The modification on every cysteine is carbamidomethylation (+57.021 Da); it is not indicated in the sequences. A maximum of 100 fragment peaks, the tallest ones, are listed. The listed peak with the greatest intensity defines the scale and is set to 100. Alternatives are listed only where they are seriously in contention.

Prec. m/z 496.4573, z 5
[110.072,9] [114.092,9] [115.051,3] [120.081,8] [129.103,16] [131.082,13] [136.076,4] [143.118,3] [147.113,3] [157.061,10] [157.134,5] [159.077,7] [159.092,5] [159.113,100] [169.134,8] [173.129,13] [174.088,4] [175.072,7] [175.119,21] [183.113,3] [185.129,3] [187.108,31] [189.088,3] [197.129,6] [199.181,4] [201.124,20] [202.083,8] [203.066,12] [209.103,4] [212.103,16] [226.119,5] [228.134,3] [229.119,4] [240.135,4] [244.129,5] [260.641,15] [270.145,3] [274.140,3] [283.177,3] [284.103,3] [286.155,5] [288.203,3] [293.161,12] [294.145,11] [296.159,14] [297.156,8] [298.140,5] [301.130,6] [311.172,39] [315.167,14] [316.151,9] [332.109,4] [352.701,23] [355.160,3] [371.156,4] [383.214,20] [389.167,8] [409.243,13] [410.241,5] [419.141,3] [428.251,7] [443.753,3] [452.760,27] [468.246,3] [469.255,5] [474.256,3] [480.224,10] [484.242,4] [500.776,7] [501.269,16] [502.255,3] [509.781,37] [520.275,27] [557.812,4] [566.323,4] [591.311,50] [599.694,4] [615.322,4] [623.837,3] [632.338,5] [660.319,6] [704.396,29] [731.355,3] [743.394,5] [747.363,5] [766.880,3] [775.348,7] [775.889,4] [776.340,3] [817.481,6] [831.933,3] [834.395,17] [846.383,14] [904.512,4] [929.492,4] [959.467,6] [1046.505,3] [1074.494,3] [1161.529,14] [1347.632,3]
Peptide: SVSDLADKLSTDDLNSLIAHAHR, probability 99%
PTMs: none; Formula: C104H172N32O38; Precursor mass error: -0.4 ppm; Explained intensity: 65%; Protein: MICOS complex subunit MIC60 (IMMT, Q16891); Location: 388-410; Protein's organism: Homo sapiens; Precursor neutral mass: 2477.250 Da; Order not fixed by the main ion series: S1-V2, A6-K8, S10-D12, A21-H22
Ions assigned:
m/z 110.072: immonium H
m/z 157.134: internal-LA-CO
m/z 159.113: a2
m/z 173.129: internal-LS-CO
m/z 174.088: internal-NS-CO
m/z 175.072: internal-SD-CO
m/z 175.119: y1
m/z 183.113: internal-LS-H2O
m/z 185.129: internal-LA
m/z 187.108: b2
m/z 189.088: internal-ST
m/z 201.124: internal-LS
m/z 202.083: internal-NS
m/z 203.066: internal-SD
m/z 209.103: internal-AH
m/z 228.134: internal-LN
m/z 229.119: internal-DL
m/z 244.129: internal-DK
m/z 260.641: y4^2
m/z 274.140: b3
m/z 296.159: y5^2
m/z 298.140: internal-SDL-H2O
m/z 315.167: internal-ADK
m/z 316.151: internal-SDL
m/z 332.109: internal-TDD
m/z 352.701: y6^2
m/z 371.156: b4-H2O
m/z 383.214: y3
m/z 389.167: b4
m/z 409.243: y7^2
m/z 419.141: internal-STDD
m/z 428.251: internal-LADK
m/z 443.753: y8-H2O^2
m/z 452.760: y8^2
m/z 474.256: a5
m/z 484.242: b5-H2O
m/z 500.776: y9-H2O^2
m/z 501.269: y9-NH3^2
m/z 502.255: b5
m/z 509.781: y9^2
m/z 520.275: y4
m/z 557.812: y10-NH3^2
m/z 566.323: y10^2
m/z 591.311: y5
m/z 615.322: y11-NH3^2
m/z 623.837: y11^2
m/z 704.396: y6
m/z 766.880: y14-NH3^2
m/z 817.481: y7
m/z 831.933: y15^2
m/z 904.512: y8
m/z 929.492: b9
m/z 1347.632: b13

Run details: Source species: Homo sapiens. Sample details: material: kidney tissue; method: LC-MS/MS, Q Exactive HF. How were the ions fragmented? By HCD.